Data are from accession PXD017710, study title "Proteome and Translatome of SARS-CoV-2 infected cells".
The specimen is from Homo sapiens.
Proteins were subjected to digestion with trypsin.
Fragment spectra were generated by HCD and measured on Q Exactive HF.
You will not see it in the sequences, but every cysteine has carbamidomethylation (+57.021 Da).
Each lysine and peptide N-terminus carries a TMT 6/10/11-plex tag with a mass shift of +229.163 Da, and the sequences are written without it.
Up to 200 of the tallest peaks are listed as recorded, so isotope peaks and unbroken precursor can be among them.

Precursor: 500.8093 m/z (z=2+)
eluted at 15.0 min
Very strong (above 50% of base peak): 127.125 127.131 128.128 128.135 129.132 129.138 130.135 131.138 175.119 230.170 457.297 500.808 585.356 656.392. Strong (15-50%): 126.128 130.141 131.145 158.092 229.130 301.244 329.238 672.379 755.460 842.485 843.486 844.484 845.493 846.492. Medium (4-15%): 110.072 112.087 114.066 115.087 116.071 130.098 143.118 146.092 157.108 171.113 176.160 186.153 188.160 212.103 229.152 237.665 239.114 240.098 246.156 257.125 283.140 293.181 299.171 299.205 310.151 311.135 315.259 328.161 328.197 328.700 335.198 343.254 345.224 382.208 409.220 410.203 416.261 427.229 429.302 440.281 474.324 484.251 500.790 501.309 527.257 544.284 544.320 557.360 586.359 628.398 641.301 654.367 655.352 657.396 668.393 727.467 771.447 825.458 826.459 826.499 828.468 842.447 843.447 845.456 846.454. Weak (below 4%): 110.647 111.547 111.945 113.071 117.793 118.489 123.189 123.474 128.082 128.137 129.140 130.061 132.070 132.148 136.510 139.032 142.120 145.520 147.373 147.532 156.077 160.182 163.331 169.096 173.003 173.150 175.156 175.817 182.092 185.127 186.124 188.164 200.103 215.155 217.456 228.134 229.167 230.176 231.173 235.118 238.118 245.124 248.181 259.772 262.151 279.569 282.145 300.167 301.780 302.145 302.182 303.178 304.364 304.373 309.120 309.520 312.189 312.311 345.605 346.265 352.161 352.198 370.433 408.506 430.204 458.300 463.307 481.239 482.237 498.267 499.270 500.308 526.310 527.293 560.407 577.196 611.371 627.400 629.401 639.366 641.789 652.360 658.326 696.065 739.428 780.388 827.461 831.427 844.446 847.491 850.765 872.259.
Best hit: VQQAVAR
Confidence: near certain
Mods: only the fixed ones
Intensity explained: 67%
Bonds covered: 6 of 6
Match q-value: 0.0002
Protein: Pyridoxal phosphate homeostasis protein (PLPBP, O94903)
Position in protein: 24-30
Organism: Homo sapiens
Observed mass: 999.604 Da
Peak assignments: 175.119 = y1+, 246.156 = y2+, 345.224 = y3+, 416.261 = y4+, 544.320 = y5+, 672.379 = y6+, 329.238 = b1+, 457.297 = b2+, 585.356 = b3+, 656.392 = b4+, 755.460 = b5+, 826.499 = b6+, 157.108 = y1-H2O+, 158.092 = y1-NH3+, 229.130 = y2-NH3+, 328.197 = y3-NH3+, 527.293 = y5-NH3+, 655.352 = y6-NH3+, 639.366 = b4-NH3+, 301.244 = a1+, 429.302 = a2+, 557.360 = a3+, 628.398 = a4+, 727.467 = a5+, 500.808 = precursor++, 143.118 = int AV-CO, 171.113 = int AV, 200.103 = int QA, 257.125 = int QQ, 299.171 = int QAV, 328.161 = int QQA, 427.229 = int QQAV, 112.087 = imm R-NH3, 230.170 = tag ion, 126.128 = reporter, 127.125 = reporter, 127.131 = reporter, 128.128 = reporter, 128.135 = reporter, 128.137 = reporter, 129.132 = reporter, 129.138 = reporter, 129.140 = reporter, 130.135 = reporter, 130.141 = reporter, 131.138 = reporter, 131.145 = reporter, 132.148 = reporter isotope, 231.173 = tag ion isotope, 458.300 = b2+ isotope, 501.309 = precursor++ isotope, 586.359 = b3+ isotope, 629.401 = a4+ isotope, 657.396 = b4+ isotope